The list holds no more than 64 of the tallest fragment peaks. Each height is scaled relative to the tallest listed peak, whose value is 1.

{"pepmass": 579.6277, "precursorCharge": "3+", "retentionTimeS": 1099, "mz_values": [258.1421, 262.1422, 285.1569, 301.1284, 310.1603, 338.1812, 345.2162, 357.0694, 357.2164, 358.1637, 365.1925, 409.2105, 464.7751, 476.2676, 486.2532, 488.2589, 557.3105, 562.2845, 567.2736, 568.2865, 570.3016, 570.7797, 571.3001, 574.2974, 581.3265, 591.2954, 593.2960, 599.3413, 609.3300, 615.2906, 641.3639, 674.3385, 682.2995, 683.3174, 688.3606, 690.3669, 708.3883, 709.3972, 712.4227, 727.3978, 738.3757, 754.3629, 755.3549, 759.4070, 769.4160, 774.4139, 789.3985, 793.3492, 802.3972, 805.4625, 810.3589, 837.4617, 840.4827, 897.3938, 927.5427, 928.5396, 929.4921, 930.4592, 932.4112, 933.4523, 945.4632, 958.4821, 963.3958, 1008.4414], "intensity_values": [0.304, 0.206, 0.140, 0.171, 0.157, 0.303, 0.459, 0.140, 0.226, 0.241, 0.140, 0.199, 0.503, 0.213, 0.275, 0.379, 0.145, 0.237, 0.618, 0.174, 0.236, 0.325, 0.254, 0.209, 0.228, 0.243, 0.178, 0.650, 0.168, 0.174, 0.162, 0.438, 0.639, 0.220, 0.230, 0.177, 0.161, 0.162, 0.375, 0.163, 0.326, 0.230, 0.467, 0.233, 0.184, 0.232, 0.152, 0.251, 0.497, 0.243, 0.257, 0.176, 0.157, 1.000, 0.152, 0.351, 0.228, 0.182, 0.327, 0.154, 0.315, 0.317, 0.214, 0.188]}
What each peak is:
- 262.1422: y2
- 357.2164: b3
- 358.1637: int DLE
- 409.2105: y3
- 486.2532: int KDLE
- 567.2736: y5
- 581.3265: b5-H2O
- 599.3413: b5
- 682.2995: y6
- 712.4227: b6
- 738.3757: b13^2
- 793.3492: y7-NH3
- 810.3589: y7
- 840.4827: b7
- 897.3938: y8
- 1008.4414: y9-NH3
Top candidate: LKDLEIQSQDGTFDK (0.99)
Mods: none; Molecular formula: C75H121N19O28; Error: -0.9 ppm; Matched intensity: 33%; Bonds covered: 9 of 14; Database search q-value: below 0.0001; Precursor neutral mass: 1735.861 Da; Order not shown by the fragments: L1-D3, L4-E5, G11-T12, D14-K15

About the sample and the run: Proteolysis was carried out with trypsin. MS/MS on Orbitrap Exploris 480, fragmentation by HCD.